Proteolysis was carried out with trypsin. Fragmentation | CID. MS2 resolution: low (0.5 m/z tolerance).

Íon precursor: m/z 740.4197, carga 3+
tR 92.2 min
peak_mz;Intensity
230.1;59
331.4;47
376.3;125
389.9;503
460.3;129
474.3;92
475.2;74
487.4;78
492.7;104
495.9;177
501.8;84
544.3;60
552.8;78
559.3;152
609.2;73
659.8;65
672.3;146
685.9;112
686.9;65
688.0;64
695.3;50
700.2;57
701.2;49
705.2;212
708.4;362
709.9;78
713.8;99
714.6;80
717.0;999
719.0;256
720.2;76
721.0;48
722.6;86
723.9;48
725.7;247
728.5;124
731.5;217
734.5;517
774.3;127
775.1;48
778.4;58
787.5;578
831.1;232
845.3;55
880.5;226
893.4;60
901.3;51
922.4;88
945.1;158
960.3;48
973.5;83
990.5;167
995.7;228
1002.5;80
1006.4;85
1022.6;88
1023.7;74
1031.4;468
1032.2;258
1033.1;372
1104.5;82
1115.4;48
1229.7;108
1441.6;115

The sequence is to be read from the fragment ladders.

Precursor (3+) at m/z 740.4197: neutral mass 2218.237 Da.

y ladder as read from the C-terminus, with water plus a proton (19.018) as the base:
y1 376.3: +357.3 = K(+229.16)
y? 778.4: +402.1 = a gap that this step does not resolve
y? 893.4: +115.0 = D
y? 990.5: +97.1 = P
y? 1104.5: +114.0 = N
Subtract the last y ion from the whole peptide (MH+): 1114.7 = a gap that this step does not resolve

The b-ion series, read from the N-terminus, with a start of 1.007 (one proton):
b1 331.4: +330.4 = T with the terminal +229.16
b2 460.3: +128.9 = E
b3 559.3: +99.0 = V
b4 672.3: +113.0 = L/I
b5 787.5: +115.2 = D
b6 901.3: +113.8 = N
b7 1002.5: +101.2 = T
b8 1115.4: +112.9 = L/I
b9 1229.7: +114.3 = N
b11 1441.6: +211.9 = a gap that may be D + P, or L/I + V (this step gives no order)

Together the steps give [TMT6plex]-TEVLDNTLNPD<gap 402.1>K[TMT6plex], with each open stretch written as its mass. L stands for leucine or isoleucine, which have the same mass.

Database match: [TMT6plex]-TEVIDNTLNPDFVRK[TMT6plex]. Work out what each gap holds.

FVR accounts for the 402.1 gap (calc. 402.238).
The whole peptide comes to 2218.236 Da, against 2218.237 measured.

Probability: 99%
Assigned peaks:
y1: 376.3
y4: 778.4
y4^2: 389.9
y5: 893.4
y6: 990.5
y6^2: 495.9
y7: 1104.5
y7^2: 552.8
y8^2: 609.2
y9^2: 659.8
y10^2: 717.0
y11^2: 774.3
y12^2: 831.1
y13^2: 880.5
y14^2: 945.1
b1: 331.4
b2: 460.3
b3: 559.3
b4: 672.3
b5: 787.5
b6: 901.3
b7: 1002.5
b7^2: 501.8
b8: 1115.4
b9: 1229.7
b11: 1441.6
b14^2: 922.4
y6-17: 973.5
b7-18^2: 492.7
p-18^3: 734.5